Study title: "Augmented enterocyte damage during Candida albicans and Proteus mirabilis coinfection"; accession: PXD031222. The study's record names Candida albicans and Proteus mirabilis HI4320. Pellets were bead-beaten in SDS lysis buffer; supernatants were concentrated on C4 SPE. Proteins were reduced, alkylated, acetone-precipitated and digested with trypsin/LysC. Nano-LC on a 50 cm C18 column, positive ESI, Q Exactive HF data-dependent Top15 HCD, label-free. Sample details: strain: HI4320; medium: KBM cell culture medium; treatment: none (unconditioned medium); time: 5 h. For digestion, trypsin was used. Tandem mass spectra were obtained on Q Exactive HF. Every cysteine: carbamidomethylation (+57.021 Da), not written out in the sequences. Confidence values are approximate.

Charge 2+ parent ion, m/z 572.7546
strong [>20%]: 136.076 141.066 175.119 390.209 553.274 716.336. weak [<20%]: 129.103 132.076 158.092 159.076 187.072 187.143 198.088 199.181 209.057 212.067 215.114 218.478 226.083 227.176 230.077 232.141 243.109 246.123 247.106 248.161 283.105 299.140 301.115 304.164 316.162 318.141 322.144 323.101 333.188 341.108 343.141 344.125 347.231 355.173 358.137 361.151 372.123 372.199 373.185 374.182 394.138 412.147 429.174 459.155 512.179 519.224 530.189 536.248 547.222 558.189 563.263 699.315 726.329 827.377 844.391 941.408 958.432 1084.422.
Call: ADNQYYGTGR (prob. 99%)
PTMs: none
Molecular formula: C48H69N15O18
Mass error: +0.1 ppm
Cleavages seen: 8 of 9
Protein match: Small ribosomal subunit protein uS9 (rpsI, B4EXM0)
Position in protein: 2-11
Organism: Proteus mirabilis
Precursor neutral mass: 1143.495 Da
Residues the ladder does not order: A1-D2
Fragment matches:
mz,ion
175.119,y1 +R
232.141,y2 +G
333.188,y3 +T
390.209,y4 +G
553.274,y5 +Y
716.336,y6 +Y
844.391,y7 +Q
958.432,y8 +N
187.072,b2 +AD
301.115,b3 +N
429.174,b4 +Q
158.092,y1-17
215.114,y2-17
316.162,y3-17
372.199,y4-18
373.185,y4-17
536.248,y5-17
699.315,y6-17
827.377,y7-17
941.408,y8-17
283.105,b3-18
412.147,b4-17
159.076,a2
230.077,internal DN
243.109,internal NQ
358.137,internal DNQ
136.076,imm Y